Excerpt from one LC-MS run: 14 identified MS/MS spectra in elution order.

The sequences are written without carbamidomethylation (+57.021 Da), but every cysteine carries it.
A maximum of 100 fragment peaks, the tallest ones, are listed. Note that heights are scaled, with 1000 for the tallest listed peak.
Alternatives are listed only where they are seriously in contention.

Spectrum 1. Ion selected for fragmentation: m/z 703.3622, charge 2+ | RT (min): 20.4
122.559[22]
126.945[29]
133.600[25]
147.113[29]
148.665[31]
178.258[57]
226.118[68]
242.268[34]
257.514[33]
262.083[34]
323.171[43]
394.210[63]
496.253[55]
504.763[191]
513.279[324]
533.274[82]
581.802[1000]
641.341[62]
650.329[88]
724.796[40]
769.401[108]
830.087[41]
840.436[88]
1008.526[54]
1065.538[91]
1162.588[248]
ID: GSVPGPAAQQPPGSR
Conf.: 99%
Theoretical neutral mass: 1404.7110 Da
Assigned peaks: 226.118 b3-H2O, 323.171 b4-H2O, 394.210 PGPAA internal, 496.253 y5-NH3, 504.763 y10 2+, 513.279 y5, 533.274 y11 2+, 581.802 y12 2+, 641.341 y6, 769.401 y7, 840.436 y8, 1008.526 y10, 1065.538 y11, 1162.588 y12

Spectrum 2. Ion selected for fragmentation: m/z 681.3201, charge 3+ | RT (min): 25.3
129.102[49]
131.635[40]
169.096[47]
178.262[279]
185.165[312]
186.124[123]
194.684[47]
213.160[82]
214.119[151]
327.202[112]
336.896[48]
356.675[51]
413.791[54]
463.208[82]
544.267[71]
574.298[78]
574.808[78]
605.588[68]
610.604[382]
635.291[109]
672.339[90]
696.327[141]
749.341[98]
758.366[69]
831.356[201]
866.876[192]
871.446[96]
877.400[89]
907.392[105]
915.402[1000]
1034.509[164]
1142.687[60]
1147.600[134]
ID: VLPACRPNPCQNGGVCSR
Conf.: 90%
Theoretical neutral mass: 2040.9404 Da
Assigned peaks: 169.096 PA internal, 185.165 a2, 213.160 b2, 214.119 GGV internal, 610.604 y16 3+, 635.291 y6, 696.327 PACRPN internal, 749.341 y7, 831.356 y14 2+, 866.876 y15 2+, 877.400 y8, 915.402 y16 2+

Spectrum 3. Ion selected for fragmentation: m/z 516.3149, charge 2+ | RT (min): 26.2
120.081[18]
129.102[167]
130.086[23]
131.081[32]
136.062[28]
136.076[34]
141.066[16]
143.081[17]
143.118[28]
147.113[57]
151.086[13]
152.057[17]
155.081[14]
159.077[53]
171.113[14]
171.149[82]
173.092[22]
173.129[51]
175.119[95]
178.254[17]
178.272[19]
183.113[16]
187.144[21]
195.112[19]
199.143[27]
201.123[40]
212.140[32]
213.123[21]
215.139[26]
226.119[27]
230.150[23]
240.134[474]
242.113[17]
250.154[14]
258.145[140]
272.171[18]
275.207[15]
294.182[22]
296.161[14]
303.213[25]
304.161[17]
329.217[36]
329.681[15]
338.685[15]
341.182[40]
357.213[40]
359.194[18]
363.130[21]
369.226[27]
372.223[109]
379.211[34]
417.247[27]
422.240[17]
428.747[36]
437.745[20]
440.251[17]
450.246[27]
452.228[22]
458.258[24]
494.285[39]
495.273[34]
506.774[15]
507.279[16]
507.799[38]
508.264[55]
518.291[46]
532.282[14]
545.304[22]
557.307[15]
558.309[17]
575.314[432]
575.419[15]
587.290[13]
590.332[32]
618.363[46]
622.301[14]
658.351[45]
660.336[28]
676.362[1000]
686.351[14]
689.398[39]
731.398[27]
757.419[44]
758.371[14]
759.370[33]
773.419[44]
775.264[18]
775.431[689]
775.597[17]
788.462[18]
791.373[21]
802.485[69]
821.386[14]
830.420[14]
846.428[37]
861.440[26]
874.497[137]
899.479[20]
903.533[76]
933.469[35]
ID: KTLVAFPQK
Conf.: 90%
Theoretical neutral mass: 1030.6175 Da
Assigned peaks: 120.081 immonium F, 129.102 y1-H2O, 130.086 y1-NH3, 147.113 y1, 212.140 b2-H2O, 213.123 b2-NH3, 230.150 b2, 258.145 y2-NH3, 372.223 y3, 507.799 prec-NH3 2+, 590.332 y5, 689.398 y6, 802.485 y7, 903.533 y8
Probable second peptide in the scan: GTVVTGTLER [z=2] - 159.077 b2, 175.119 y1, 304.161 y2, 357.213 b4, 417.247 y3, 458.258 b5, 518.291 y4, 575.314 y5, 676.362 y6, 775.431 y7, 874.497 y8

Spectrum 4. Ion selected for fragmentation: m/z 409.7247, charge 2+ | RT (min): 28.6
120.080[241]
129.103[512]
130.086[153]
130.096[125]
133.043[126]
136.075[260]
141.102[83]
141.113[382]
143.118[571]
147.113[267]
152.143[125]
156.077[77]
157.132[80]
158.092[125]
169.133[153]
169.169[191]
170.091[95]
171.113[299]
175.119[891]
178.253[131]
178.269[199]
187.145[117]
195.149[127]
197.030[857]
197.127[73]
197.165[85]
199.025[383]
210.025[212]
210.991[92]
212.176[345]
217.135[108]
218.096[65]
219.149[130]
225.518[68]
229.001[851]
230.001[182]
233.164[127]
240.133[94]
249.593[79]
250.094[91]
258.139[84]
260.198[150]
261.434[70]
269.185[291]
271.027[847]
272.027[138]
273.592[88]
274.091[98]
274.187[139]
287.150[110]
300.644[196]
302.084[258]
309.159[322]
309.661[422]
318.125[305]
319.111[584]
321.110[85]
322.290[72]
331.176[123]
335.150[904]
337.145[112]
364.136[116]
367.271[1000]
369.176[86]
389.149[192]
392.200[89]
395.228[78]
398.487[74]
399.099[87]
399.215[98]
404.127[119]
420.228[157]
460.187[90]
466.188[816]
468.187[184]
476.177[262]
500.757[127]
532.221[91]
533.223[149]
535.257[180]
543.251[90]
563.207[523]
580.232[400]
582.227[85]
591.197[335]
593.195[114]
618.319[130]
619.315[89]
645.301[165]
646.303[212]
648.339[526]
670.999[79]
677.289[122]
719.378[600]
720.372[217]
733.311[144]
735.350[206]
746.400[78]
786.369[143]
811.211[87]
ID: VALDCIK
Conf.: 90%
Theoretical neutral mass: 817.4368 Da
Assigned peaks: 129.103 y1-H2O, 130.086 y1-NH3, 133.043 immonium C(cam), 143.118 a2, 147.113 y1, 171.113 b2, 260.198 y2, 420.228 y3, 535.257 y4, 648.339 y5, 719.378 y6

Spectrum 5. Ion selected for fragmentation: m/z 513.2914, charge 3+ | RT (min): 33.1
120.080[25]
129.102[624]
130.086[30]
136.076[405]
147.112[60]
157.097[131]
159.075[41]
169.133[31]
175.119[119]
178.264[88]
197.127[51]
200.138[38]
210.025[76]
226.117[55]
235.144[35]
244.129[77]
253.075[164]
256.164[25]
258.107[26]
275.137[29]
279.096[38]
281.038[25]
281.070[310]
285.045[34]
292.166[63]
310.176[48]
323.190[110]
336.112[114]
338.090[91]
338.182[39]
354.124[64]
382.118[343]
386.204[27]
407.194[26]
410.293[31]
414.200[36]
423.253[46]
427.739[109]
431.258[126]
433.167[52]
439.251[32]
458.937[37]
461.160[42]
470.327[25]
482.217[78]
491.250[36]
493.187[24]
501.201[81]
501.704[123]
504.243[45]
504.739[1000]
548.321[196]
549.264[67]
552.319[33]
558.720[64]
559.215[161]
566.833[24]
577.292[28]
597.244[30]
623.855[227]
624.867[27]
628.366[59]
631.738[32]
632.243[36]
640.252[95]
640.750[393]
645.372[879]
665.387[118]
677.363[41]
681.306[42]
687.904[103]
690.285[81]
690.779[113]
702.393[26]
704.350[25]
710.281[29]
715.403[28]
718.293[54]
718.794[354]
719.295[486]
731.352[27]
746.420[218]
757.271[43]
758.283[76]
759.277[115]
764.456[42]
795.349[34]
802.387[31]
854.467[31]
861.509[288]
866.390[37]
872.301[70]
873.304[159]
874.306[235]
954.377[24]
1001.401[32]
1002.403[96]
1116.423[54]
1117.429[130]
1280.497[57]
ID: YKDAAKPVIELYK
Conf.: 99%
Theoretical neutral mass: 1536.8552 Da
Assigned peaks: 129.102 y1-H2O, 130.086 y1-NH3, 136.076 immonium Y, 147.112 y1, 275.137 b5 2+, 292.166 b2, 310.176 y2, 407.194 b3, 431.258 y7 2+, 458.937 y12 3+, 549.264 b5, 623.855 y11 2+, 665.387 y5, 677.363 b6, 687.904 y12 2+, 764.456 y6, 861.509 y7
Probable second peptide in the scan: VGVYDKDCDCFR [z=3] - 157.097 b2, 175.119 y1, 256.164 b3, 482.217 y3, 597.244 y4, 757.271 y5, 872.301 y6

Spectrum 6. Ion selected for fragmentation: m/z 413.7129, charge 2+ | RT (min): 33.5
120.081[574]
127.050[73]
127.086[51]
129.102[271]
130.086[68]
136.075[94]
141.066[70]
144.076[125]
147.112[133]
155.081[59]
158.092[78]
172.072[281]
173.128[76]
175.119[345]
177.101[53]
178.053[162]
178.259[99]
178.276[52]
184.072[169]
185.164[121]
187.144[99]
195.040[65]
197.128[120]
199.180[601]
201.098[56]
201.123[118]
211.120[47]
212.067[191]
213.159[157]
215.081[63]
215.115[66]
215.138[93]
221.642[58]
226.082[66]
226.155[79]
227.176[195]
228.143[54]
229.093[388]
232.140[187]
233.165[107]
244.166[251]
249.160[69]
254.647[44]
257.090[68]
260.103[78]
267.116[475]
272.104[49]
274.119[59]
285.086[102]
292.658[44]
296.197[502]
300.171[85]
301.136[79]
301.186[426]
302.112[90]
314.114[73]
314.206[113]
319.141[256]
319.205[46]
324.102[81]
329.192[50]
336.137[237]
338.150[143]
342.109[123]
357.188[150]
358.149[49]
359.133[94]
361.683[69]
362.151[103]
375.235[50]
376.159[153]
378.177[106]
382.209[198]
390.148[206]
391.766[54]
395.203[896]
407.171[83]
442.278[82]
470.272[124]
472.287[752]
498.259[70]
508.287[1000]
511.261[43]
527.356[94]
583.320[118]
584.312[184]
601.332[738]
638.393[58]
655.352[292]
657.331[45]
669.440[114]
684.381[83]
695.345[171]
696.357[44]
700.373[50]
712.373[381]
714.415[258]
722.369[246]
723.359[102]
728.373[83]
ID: NGFIYGR
Conf.: 99%
Theoretical neutral mass: 825.4133 Da
Assigned peaks: 120.081 immonium F, 136.075 immonium Y, 144.076 a2, 158.092 y1-NH3, 172.072 b2, 175.119 y1, 215.115 y2-NH3, 232.140 y2, 254.647 y4 2+, 302.112 b3-NH3, 319.141 b3, 378.177 y3-NH3, 395.203 y3, 508.287 y4, 655.352 y5, 695.345 y6-NH3, 712.373 y6
Probable second peptide in the scan: ARELNQLLGPK [z=3] - 147.112 y1, 228.143 b2, 244.166 y2, 301.186 y3, 357.188 b3, 470.272 b4, 527.356 y5, 584.312 b5

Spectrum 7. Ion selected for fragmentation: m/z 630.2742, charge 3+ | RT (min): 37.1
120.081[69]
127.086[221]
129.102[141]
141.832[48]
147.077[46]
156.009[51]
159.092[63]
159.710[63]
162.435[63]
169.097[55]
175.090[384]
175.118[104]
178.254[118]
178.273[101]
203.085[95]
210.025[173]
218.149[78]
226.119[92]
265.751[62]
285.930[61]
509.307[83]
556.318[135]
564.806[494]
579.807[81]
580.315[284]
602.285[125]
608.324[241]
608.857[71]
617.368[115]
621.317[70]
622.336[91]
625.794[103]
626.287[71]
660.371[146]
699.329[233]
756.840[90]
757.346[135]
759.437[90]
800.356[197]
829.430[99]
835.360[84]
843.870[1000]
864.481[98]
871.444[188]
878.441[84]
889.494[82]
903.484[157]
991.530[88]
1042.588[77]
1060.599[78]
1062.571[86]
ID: AMSSDFCAQGTEICRR
Conf.: 90%
Theoretical neutral mass: 1887.8026 Da
Assigned peaks: 120.081 immonium F, 175.090 a2, 175.118 y1, 203.085 b2, 625.794 y10 2+, 699.329 y11 2+, 756.840 y12 2+, 757.346 y12 2+ 13C, 800.356 y13 2+, 835.360 y14-NH3 2+, 843.870 y14 2+

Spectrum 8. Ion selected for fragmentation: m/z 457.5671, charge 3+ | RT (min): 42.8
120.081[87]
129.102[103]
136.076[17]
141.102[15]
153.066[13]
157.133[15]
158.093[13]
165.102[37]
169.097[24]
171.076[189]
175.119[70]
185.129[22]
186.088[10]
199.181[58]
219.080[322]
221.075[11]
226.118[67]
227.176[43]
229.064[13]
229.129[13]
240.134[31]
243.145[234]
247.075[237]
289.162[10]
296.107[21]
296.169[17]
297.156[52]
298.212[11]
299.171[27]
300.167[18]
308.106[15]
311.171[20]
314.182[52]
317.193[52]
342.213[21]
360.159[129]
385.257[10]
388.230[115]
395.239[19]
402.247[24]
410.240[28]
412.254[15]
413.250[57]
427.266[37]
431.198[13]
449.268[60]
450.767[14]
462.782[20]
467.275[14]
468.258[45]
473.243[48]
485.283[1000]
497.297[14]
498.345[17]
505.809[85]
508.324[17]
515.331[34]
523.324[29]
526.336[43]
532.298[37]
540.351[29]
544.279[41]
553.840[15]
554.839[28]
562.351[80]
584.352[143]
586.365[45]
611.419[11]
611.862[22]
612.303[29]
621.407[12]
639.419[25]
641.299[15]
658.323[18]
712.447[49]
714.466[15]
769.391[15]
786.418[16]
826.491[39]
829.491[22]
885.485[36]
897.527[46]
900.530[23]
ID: FCYADKALLNR
Conf.: 90%
Theoretical neutral mass: 1369.6813 Da
Assigned peaks: 120.081 immonium F, 136.076 immonium Y, 158.093 y1-NH3, 175.119 y1, 289.162 y2, 308.106 b2, 402.247 y3, 450.767 y8 2+, 515.331 y4, 532.298 y9 2+, 586.365 y5, 714.466 y6, 829.491 y7, 900.530 y8

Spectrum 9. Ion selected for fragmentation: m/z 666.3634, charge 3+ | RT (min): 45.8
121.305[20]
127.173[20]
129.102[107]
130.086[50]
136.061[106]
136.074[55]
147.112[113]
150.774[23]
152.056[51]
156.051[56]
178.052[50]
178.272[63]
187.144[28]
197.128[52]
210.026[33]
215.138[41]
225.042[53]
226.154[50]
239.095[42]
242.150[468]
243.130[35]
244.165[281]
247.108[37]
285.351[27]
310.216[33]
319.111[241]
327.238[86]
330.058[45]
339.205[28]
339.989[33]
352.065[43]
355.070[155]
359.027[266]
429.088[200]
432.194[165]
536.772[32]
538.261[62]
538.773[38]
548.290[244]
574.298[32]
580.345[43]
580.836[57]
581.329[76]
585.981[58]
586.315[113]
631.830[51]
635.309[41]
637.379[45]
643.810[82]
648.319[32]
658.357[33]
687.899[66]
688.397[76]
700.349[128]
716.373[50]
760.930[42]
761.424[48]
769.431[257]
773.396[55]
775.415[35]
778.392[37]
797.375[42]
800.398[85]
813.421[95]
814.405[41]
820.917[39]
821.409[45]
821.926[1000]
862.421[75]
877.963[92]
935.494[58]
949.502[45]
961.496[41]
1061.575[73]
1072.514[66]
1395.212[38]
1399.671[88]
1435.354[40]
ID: AGLLPNHRPQLPEGCLPK
Conf.: 99%
Theoretical neutral mass: 1996.0676 Da
Assigned peaks: 129.102 y1-H2O, 130.086 y1-NH3, 147.112 y1, 226.154 y2-H2O, 242.150 b3, 244.165 y2, 574.298 y5, 585.981 y15 3+, 586.315 y15 3+ 13C, 716.373 y12 2+, 773.396 y13 2+, 800.398 y7, 813.421 y14-NH3 2+, 820.917 b15 2+, 821.926 y14 2+

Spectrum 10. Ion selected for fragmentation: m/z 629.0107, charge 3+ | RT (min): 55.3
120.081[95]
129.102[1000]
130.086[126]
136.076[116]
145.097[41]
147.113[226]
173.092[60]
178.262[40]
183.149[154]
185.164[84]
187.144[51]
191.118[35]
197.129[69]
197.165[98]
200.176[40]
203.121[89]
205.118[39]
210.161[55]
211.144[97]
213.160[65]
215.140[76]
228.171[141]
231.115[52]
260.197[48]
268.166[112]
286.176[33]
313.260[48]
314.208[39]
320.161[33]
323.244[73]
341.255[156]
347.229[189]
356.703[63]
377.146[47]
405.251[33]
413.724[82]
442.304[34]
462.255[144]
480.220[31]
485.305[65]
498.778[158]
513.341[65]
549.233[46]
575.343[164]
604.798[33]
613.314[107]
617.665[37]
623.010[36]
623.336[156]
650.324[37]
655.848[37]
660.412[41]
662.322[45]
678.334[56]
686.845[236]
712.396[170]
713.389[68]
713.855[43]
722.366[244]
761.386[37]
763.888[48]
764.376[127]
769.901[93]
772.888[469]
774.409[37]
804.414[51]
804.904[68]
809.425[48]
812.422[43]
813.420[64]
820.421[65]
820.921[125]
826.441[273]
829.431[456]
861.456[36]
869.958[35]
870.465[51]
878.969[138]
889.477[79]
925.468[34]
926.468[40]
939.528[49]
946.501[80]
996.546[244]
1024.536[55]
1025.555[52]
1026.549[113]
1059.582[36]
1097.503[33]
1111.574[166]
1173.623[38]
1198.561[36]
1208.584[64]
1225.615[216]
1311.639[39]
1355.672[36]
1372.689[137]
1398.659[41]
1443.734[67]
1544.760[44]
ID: KVITAFNDGLNHLDSLK
Conf.: 99%
Theoretical neutral mass: 1884.0105 Da
Assigned peaks: 120.081 immonium F, 129.102 y1-H2O, 130.086 y1-NH3, 145.097 TA-CO internal, 147.113 y1, 173.092 TA internal, 185.164 VI-CO internal, 187.144 IT-CO internal, 197.129 IT-H2O internal, 200.176 a2, 210.161 b2-H2O, 211.144 b2-NH3, 213.160 VI internal, 215.140 IT internal, 228.171 b2, 260.197 y2, 268.166 ITA-H2O internal, 286.176 ITA internal, 313.260 a3, 314.208 VIT internal, 320.161 TAF internal, 323.244 b3-H2O, 341.255 b3, 347.229 y3, 356.703 y6 2+, 377.146 FND internal, 413.724 y7 2+, 442.304 b4, 462.255 y4, 480.220 NHLD internal, 498.778 y9 2+, 513.341 b5, 575.343 y5, 604.798 y11-NH3 2+, 613.314 y11 2+, 623.010 prec-H2O 3+, 623.336 prec-NH3 3+, 655.848 b12 2+, 660.412 b6, 678.334 y12-NH3 2+, 686.845 y12 2+, 712.396 y6, 713.855 y13-NH3 2+, 722.366 y13 2+, 761.386 b14-NH3 2+, 763.888 y14-H2O 2+, 764.376 y14-NH3 2+, 769.901 b14 2+, 772.888 y14 2+, 804.414 b15-H2O 2+, 804.904 b15-NH3 2+, 809.425 y7-NH3, 813.420 b15 2+, 820.421 y15-H2O 2+, 820.921 y15-NH3 2+, 826.441 y7, 829.431 y15 2+, 861.456 b16-NH3 2+, 869.958 b16 2+, 870.465 b16 2+ 13C, 878.969 y16 2+, 889.477 b8, 939.528 y8, 946.501 b9, 996.546 y9, 1059.582 b10, 1111.574 y10, 1173.623 b11, 1208.584 y11-NH3, 1225.615 y11, 1355.672 y12-NH3, 1372.689 y12, 1443.734 y13, 1544.760 y14

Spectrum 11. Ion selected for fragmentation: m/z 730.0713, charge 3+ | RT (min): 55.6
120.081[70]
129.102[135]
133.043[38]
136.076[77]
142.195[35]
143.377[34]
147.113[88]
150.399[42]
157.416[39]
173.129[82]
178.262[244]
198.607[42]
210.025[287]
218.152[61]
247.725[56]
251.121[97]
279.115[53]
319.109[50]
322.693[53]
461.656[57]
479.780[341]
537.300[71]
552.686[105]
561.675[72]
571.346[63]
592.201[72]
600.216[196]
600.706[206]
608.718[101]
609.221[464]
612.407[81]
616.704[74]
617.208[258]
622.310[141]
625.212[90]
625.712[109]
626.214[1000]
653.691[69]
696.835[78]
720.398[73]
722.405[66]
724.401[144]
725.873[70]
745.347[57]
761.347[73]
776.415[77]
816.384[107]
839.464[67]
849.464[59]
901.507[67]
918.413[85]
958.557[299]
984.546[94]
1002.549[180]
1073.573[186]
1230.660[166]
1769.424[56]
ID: KGSLLIDSSTIDPSVSKELAK
Conf.: 90%
Theoretical neutral mass: 2187.1998 Da
Assigned peaks: 129.102 y1-H2O, 147.113 y1, 218.152 y2, 479.780 y9 2+, 537.300 y10 2+, 571.346 y5-NH3, 612.407 b6, 724.401 prec-NH3 3+, 901.507 b9, 958.557 y9, 984.546 b10-H2O, 1002.549 b10, 1073.573 y10, 1230.660 b12

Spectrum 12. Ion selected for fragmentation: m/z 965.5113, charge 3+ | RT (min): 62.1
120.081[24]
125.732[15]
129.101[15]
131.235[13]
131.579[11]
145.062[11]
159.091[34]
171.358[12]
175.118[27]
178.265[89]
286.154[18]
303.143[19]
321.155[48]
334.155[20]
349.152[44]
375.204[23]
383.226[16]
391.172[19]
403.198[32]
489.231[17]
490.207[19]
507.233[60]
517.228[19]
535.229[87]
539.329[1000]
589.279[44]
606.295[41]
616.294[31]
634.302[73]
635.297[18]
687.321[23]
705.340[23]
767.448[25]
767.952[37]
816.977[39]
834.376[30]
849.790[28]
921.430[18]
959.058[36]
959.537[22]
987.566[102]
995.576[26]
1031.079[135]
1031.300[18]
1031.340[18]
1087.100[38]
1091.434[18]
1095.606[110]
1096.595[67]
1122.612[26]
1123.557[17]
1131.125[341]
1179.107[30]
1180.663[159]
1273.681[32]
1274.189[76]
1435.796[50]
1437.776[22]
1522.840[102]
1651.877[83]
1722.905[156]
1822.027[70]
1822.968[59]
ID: GSGFWVAESGGQVVGTVAARPVKDPPLGR
Conf.: 90%
Theoretical neutral mass: 2893.5199 Da
Assigned peaks: 120.081 immonium F, 145.062 b2, 159.091 immonium W, 175.118 y1, 286.154 WV internal, 321.155 a4, 334.155 FW internal, 349.152 b4, 507.233 a5, 517.228 b5-H2O, 535.229 b5, 539.329 y5, 616.294 b6-H2O, 634.302 b6, 687.321 b7-H2O, 705.340 b7, 767.448 y15 2+, 767.952 y15 2+ 13C, 816.977 y16 2+, 834.376 b8, 959.058 y19 2+, 987.566 y20 2+, 1031.079 y21 2+, 1087.100 y22-NH3 2+, 1095.606 y22 2+, 1122.612 y23-NH3 2+, 1131.125 y23 2+, 1180.663 y24 2+, 1273.681 y25 2+, 1274.189 y25 2+ 13C

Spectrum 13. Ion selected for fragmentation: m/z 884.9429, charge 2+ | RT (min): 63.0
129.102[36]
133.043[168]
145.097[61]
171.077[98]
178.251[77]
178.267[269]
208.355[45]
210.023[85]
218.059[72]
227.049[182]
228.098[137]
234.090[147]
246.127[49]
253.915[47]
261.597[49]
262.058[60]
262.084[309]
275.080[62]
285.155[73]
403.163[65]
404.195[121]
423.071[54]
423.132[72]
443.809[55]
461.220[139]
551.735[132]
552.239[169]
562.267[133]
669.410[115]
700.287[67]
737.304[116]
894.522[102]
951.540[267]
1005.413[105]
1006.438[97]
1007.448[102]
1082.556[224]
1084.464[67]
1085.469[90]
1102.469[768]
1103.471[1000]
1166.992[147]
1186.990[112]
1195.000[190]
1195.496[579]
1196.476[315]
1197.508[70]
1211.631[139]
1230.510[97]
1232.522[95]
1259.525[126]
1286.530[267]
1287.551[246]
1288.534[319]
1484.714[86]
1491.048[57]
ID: NGICLEMGPQPQGVLR
Conf.: 90%
Theoretical neutral mass: 1767.8760 Da
Assigned peaks: 133.043 immonium C(cam), 285.155 b3, 669.410 y6, 894.522 y8, 951.540 y9, 1082.556 y10, 1211.631 y11, 1484.714 y13

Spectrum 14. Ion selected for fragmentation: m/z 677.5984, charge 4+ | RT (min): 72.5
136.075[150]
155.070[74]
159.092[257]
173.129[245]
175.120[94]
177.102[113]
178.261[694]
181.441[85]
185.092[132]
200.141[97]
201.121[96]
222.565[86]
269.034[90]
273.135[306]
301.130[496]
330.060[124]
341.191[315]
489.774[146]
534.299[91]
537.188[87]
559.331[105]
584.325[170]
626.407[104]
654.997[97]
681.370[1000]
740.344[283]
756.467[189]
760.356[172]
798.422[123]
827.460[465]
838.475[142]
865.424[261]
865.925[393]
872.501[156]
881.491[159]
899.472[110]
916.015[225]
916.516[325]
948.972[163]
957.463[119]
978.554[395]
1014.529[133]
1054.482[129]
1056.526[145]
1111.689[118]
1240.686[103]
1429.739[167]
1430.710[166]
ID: HYPTPSGWQPPRDPLPSLPYFVR
Conf.: 90%
Theoretical neutral mass: 2706.3707 Da
Assigned peaks: 136.075 immonium Y, 159.092 immonium W, 175.120 y1, 185.092 PS internal, 273.135 a2, 301.130 b2, 341.191 y5 2+, 489.774 y8 2+, 584.325 y4, 681.370 y5, 740.344 b7, 760.356 b13 2+, 827.460 y14 2+, 865.424 b15 2+, 865.925 b15 2+ 13C, 881.491 y7, 948.972 b17-NH3 2+, 957.463 b17 2+, 978.554 y8, 1054.482 b9

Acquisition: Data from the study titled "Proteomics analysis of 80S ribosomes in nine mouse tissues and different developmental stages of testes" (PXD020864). Sample: Mus musculus. The study profiles the protein composition of 80S monosomes purified from nine adult mouse tissues to look for tissue-specific ribosome heterogeneity. It also profiles testes at 1, 2, 3 and 4 weeks after birth to follow ribosome composition during testis development. Sample conditions: material: kidney; time: adult; extract: 80S ribosome (monosome) proteins. Protease for the digest: trypsin. Spectra were recorded on Orbitrap Fusion Lumos using HCD fragmentation.